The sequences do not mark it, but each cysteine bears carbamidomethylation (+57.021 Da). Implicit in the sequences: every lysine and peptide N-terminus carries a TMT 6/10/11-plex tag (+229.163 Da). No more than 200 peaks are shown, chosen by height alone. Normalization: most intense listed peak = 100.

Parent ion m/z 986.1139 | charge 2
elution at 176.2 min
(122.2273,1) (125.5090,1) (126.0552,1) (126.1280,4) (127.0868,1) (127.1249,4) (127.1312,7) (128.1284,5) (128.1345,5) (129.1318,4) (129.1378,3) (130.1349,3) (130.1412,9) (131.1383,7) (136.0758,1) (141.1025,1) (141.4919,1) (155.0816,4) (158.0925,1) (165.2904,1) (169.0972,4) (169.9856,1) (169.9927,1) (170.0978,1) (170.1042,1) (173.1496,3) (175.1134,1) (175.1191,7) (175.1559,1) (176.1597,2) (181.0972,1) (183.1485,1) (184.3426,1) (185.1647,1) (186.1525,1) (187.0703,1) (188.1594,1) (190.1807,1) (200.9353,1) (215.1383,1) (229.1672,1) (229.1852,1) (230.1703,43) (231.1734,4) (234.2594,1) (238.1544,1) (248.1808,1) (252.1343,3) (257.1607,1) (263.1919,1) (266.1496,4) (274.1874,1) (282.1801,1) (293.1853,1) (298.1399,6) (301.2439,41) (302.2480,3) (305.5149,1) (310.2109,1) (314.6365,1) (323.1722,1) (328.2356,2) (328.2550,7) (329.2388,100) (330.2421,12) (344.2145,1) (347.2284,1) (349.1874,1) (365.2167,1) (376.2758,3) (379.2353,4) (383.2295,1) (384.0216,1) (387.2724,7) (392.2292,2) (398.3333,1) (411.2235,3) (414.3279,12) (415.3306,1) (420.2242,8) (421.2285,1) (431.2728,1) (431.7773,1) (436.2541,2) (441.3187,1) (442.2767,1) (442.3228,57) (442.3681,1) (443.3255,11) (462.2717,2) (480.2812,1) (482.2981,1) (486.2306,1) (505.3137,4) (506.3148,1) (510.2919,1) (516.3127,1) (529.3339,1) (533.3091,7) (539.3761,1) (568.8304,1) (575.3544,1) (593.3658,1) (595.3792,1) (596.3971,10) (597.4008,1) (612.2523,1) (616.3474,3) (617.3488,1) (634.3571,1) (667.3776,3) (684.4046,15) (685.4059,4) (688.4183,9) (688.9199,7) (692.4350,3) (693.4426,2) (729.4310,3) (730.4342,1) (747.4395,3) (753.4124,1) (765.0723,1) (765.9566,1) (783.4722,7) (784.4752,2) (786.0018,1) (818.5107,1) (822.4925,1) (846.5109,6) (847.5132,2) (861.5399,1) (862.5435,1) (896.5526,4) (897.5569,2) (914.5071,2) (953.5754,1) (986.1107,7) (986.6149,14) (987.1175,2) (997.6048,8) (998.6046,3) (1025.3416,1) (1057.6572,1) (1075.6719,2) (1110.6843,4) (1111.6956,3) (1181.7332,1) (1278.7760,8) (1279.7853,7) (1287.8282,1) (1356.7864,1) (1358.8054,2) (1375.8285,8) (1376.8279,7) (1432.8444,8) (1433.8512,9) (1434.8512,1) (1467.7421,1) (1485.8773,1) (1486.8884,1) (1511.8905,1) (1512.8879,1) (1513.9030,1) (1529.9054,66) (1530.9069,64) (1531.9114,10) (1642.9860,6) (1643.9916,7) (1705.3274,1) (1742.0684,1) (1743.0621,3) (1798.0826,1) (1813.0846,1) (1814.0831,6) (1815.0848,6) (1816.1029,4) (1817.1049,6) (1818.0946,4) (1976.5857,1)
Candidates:
1. VIPGPPALTLVPAELVR	99%
PTMs: only the fixed ones | Formula: C90[13C]4H160N21[15N]O23 | Monoisotopic mass: 1970.2131 Da | Precursor error: +0.1 ppm | Explained intensity: 84% | Protein: Macrophage colony-stimulating factor 1 receptor (CSF1R, P07333) | Position in protein: 198-214 | Observed mass: 1970.213 Da | Residues the ladder does not order: P12-A13
Identified fragments:
b1 329.2388
y15 1529.9054
y15 13C 1530.9069
b2 442.3228
intact tag 230.1703
a1 301.2439
y6 684.4046
precursor 2+ 13C 986.6149
b1 13C 330.2421
a2 414.3279
b2 13C 443.3255
y15 13C2 1531.9114
b4 596.3971
y13 2+ 688.4183
reporter ion 130.1412
y14 13C 1433.8512
y9 997.6048
y13 1375.8285
y12 1278.7760
y14 1432.8444
PGPPA internal 420.2242
y1 175.1191
reporter ion 127.1312
y13 13C 1376.8279
reporter ion 131.1383
y3 387.2724
y12 13C 1279.7853
y7 783.4722
y16 13C 1643.9916
PGPPAL internal 533.3091
precursor 2+ 986.1107
y13 2+ 13C 688.9199
y16 1642.9860
PAE internal 298.1399
reporter ion 128.1284
reporter ion 128.1345
y10 1110.6843
reporter ion 126.1280
intact tag 13C 231.1734
PA internal 169.0972
reporter ion 129.1318
PPAL internal 379.2353
y8 896.5526
y6 13C 685.4059
reporter ion 127.1249
PG internal 155.0816
PPA internal 266.1496
reporter ion 130.1349
a1 13C 302.2480
y9 13C 998.6046
reporter ion 129.1378
PAEL internal 411.2235
PGP internal 252.1343
y6-NH3 667.3776
y10 13C 1111.6956
b9 1075.6719
y7 13C 784.4752
precursor 2+ 13C2 987.1175
y13-NH3 1358.8054
y8 13C 897.5569
PG-CO internal 127.0868
b4 13C 597.4008
PAELV internal 510.2919
a2 13C 415.3306
y14 13C2 1434.8512
b3 539.3761
b11 1287.8282
GPPA internal 323.1722
y11 1181.7332
b7 861.5399
PPALT internal 480.2812
PGPPA internal 13C 421.2285
IPGP internal 365.2167
y2 274.1874
y15-H2O 1511.8905
PPALTL internal 593.3658
PALT internal 383.2295
y15-H2O 13C 1512.8879
y4 516.3127
PA-CO internal 141.1025
y15-H2O 13C2 1513.9030
b7 13C 862.5435
b9-H2O 1057.6572
y2-NH3 257.1607
PALTLV internal 595.3792
PGPP internal 349.1874
PAL internal 282.1801
LT internal 215.1383
LVP internal 310.2109
y1-NH3 158.0925

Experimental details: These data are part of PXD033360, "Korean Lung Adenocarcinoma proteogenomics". Sample from Homo sapiens. Experimental condition: material: lung tissue; clinical group: never-smoker lung adenocarcinoma without EGFR or ALK alteration; extract: tryptic peptides, high-pH reversed-phase fraction, global proteome; fraction: 23. Protein cleavage by trypsin. The spectra come from Q Exactive, and fragmentation was by HCD.